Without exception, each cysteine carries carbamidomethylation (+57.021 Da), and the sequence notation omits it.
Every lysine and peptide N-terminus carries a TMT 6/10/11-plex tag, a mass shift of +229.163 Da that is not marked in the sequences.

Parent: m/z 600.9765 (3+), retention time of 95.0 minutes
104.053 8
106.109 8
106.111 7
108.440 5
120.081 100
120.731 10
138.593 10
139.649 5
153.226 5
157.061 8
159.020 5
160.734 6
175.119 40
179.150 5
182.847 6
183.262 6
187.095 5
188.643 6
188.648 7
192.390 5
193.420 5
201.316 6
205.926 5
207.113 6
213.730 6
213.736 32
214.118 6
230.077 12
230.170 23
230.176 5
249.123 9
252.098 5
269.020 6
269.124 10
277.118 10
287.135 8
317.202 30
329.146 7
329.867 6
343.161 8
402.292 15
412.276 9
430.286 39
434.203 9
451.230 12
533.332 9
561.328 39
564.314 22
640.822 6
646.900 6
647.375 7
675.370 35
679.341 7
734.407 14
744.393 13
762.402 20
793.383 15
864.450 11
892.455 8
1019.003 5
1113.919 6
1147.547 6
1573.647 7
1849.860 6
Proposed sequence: SIMNSFVNDIFER - 0.99
Calculated monoisotopic mass: 1799.9079 Da; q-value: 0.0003; Protein: Histone H2B (His2B, P02283); Protein positions: 58-70; Species: Drosophila melanogaster; Measured neutral mass: 1799.908 Da; Residues whose order the peaks leave open: F11-E12
Matched peaks:
104.053	imm M
120.081	imm F
175.119	y_1+
214.118	internal VN
230.077	internal ND
230.170	cleaved tag
249.123	internal FE-CO
277.118	internal FE
287.135	y_2-NH3+
317.202	b_1+
329.146	internal VND
343.161	internal NDI
402.292	a_2+
412.276	b_2-H2O+
430.286	b_2+
434.203	y_3-NH3+
451.230	y_3+
533.332	a_3+
561.328	b_3+
564.314	y_4+
647.375	a_4+
675.370	b_4+
679.341	y_5+
734.407	a_5+
744.393	b_5-H2O+
762.402	b_5+
793.383	y_6+
892.455	y_7+

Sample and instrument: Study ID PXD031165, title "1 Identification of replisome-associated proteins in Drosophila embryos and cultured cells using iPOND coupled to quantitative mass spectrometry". This sample is of Drosophila melanogaster origin. iPOND (isolation of proteins on nascent DNA) coupled to TMT quantitative proteomics was used to identify replication fork-associated proteins in post-MZT Drosophila embryos and cultured S2 cells. EdU pulse-labelled samples were compared with thymidine chase controls across biological replicates multiplexed in one TMT experiment per system. Sample conditions: material: whole embryos; time: 3-5 h after egg laying (post-MZT); extract: iPOND streptavidin pull-down of EdU-labelled nascent chromatin; multiplexed conditions: EdU pulse and thymidine chase replicates. Protease: trypsin. Which fragmentation method? HCD.